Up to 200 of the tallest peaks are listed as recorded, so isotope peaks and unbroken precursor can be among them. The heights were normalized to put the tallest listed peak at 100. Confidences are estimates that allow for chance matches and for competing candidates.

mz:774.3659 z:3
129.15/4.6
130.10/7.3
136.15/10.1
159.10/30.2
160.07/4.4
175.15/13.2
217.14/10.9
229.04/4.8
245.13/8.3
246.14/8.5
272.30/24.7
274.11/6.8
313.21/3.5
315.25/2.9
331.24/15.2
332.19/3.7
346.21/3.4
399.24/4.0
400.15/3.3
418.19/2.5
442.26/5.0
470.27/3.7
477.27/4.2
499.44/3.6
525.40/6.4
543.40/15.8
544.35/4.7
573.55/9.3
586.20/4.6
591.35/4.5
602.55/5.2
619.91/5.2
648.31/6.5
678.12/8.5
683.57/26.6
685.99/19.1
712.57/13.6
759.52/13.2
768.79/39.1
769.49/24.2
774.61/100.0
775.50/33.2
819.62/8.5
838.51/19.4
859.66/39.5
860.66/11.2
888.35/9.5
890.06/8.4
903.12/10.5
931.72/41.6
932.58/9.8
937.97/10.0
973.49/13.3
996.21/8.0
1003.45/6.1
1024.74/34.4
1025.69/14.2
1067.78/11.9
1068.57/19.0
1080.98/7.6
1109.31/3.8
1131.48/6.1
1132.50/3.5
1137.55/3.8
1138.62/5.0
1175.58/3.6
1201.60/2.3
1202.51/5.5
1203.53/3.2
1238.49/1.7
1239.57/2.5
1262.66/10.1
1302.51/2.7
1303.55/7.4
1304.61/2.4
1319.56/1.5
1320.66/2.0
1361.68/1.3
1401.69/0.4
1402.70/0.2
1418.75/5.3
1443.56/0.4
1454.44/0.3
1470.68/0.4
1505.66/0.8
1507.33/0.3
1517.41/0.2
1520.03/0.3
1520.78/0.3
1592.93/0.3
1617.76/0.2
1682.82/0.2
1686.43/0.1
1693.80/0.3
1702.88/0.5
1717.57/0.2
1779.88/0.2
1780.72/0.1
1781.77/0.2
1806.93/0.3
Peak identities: y1 +R at 175.15 | y2 +R at 331.24 | y4 +PD at 543.40 | y4^2+ at 272.30 | y8^2+ at 470.27 | y13^2+ at 685.99 | y16^2+ +PLH at 859.66 | y16^3+ at 573.55 | y17^2+ +S at 903.12 | y17^3+ at 602.55 | y18^2+ +G at 931.72 | y19^2+ +W at 1024.74 | y19^3+ at 683.57 | y20^3+ +S at 712.57 | b2 +WS at 274.11 | b17^2+ at 890.06 | b19^2+ +PD at 996.21 | y2-18 at 313.21 | y4-18 at 525.40 | y12-18^2+ at 648.31 | b3-18 at 442.26 | b5-18 at 586.20 | a2 at 246.14 | precursor-18^3+ at 768.79 | immonium W at 159.10 | y4 13C at 544.35
Matches:
1) WSWGSPLHGSSSIHSGDPDRR, 99%
Mods: none
Monoisotopic mass: 2320.0733 Da
Error: +1.1 ppm
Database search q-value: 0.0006
Order not fixed by the main ion series: P6-H8, G9-I13, H14-D17, P18-D19

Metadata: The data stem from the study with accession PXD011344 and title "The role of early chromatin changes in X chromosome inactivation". This sample is of Mus musculus origin. Conditions of this sample: strain: TX1072 female embryonic stem cell line or derived clone; material: embryonic stem cell nuclear extract; extract: anti-FLAG immunoprecipitation, on-bead digest. The protein sample was treated with trypsin for digestion. Recorded with HCD fragmentation (instrument: Orbitrap Fusion). The fragment scans are low resolution (about ±0.5 m/z).